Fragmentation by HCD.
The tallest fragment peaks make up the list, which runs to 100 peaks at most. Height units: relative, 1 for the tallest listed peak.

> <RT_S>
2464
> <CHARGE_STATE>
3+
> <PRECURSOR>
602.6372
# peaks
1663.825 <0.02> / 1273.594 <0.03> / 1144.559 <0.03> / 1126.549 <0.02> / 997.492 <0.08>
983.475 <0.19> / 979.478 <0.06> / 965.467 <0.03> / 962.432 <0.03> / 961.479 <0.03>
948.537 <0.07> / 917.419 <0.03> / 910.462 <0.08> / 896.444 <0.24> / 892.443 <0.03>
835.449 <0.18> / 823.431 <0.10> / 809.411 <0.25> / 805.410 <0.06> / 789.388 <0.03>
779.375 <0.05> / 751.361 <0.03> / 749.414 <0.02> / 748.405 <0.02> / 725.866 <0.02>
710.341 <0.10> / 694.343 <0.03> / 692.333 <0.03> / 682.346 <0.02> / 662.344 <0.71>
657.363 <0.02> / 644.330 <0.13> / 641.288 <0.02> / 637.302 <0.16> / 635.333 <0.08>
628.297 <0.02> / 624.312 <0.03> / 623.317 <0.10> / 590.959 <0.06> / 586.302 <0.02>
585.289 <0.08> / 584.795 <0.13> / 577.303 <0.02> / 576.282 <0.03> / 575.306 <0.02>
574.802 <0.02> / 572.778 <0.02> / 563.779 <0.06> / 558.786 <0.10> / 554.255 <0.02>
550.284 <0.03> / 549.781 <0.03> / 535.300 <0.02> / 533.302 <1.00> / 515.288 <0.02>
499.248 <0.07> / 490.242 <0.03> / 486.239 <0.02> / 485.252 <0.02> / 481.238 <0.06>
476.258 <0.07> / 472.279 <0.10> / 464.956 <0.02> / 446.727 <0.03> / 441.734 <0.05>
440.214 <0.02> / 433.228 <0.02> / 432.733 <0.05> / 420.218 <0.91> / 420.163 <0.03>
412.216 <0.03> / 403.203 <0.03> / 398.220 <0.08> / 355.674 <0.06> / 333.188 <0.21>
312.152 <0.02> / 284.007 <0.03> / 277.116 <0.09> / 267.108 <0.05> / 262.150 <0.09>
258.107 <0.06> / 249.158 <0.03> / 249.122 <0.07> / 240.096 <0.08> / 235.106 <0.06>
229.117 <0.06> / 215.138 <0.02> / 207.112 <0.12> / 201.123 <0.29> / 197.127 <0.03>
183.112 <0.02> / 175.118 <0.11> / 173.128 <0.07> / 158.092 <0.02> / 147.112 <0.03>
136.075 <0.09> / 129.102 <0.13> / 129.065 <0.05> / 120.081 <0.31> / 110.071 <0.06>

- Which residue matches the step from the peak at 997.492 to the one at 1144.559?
  With a residue mass of 147.068, phenylalanine (F) matches the gap of 147.067.

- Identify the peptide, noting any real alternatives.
  DLKHESLSSFELSASR
ID confidence: high, 99%

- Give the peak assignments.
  [(175.118, "y1"), (262.150, "y2"), (333.188, "y3"), (420.218, "y4"), (533.302, "y5"), (662.344, "y6"), (809.411, "y7"), (896.444, "y8"), (983.475, "y9"), (789.388, "y14^2+"), (229.117, "b2"), (623.317, "b5"), (710.341, "b6"), (355.674, "b6^2+"), (823.431, "b7"), (412.216, "b7^2+"), (910.462, "b8"), (997.492, "b9"), (499.248, "b9^2+"), (1144.559, "b10"), (572.778, "b10^2+"), (1273.594, "b11"), (637.302, "b11^2+"), (158.092, "y1-NH3"), (515.288, "y5-H2O"), (644.330, "y6-H2O"), (440.214, "y8-NH3^2+"), (965.467, "y9-H2O"), (476.258, "b4-H2O"), (692.333, "b6-H2O"), (805.410, "b7-H2O"), (892.443, "b8-H2O"), (446.727, "b8-H2O^2+"), (979.478, "b9-H2O"), (490.242, "b9-H2O^2+"), (1126.549, "b10-H2O"), (563.779, "b10-H2O^2+"), (628.297, "b11-H2O^2+"), (201.123, "a2"), (682.346, "a6"), (207.112, "internal-SF-CO"), (235.106, "internal-SF"), (249.122, "internal-FE-CO"), (267.108, "internal-HE"), (277.116, "internal-FE"), (110.071, "immonium H"), (120.081, "immonium F")]

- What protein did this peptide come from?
  MORC family CW-type zinc finger protein 1 (MORC1, Q86VD1), residues 603 to 618.

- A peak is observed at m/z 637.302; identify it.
  For m/z 637.302, the assignment is b11^2+: the first 11 residues (DLKHESLSSFE), charge 2+.

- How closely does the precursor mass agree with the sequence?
  Calculated m/z 602.6391 implies an error of -3.2 ppm.

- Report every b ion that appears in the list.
  b2, b5, b6, b7, b8, b9, b10 and b11.